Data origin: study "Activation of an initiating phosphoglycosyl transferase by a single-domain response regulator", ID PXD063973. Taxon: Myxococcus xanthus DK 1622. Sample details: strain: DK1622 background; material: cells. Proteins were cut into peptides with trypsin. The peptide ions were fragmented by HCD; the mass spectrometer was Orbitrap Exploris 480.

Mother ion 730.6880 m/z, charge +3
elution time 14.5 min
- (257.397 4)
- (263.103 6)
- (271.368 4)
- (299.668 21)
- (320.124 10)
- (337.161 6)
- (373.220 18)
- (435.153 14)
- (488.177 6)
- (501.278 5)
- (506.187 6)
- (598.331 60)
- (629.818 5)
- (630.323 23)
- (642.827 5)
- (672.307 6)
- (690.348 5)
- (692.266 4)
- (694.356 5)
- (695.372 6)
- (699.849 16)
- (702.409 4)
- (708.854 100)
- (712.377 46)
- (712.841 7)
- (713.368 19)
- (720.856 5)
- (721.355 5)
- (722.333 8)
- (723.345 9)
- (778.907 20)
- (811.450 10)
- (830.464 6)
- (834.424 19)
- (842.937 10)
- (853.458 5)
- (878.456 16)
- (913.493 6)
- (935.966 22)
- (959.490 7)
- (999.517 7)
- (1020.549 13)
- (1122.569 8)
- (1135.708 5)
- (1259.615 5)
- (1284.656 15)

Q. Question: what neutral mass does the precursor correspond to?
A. The neutral mass is 2189.042 Da, from (m/z − 1.00728) × 3.

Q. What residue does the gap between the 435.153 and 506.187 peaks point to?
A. Subtraction gives 71.034, which matches the residue mass of alanine (A) (71.037).

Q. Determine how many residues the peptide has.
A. It contains 21 residues.

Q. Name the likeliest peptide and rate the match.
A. DGFDAQGSKPSTSTVNPQPTR
Assignment confidence: very high

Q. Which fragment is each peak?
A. 598.331 y5+, 712.377 y6+, 935.966 y18++, 299.668 y5++, 778.907 y15++, 834.424 y16-NH3++, 373.220 y3+, 878.456 y17++, 1284.656 y12+, 435.153 b4+, 842.937 y16++, 811.450 y7+, 320.124 b3+, 999.517 y9+, 488.177 b5-H2O+, 506.187 b5+, 263.103 internal-FD, 642.827 y12++, 501.278 y4+, 694.356 y6-H2O+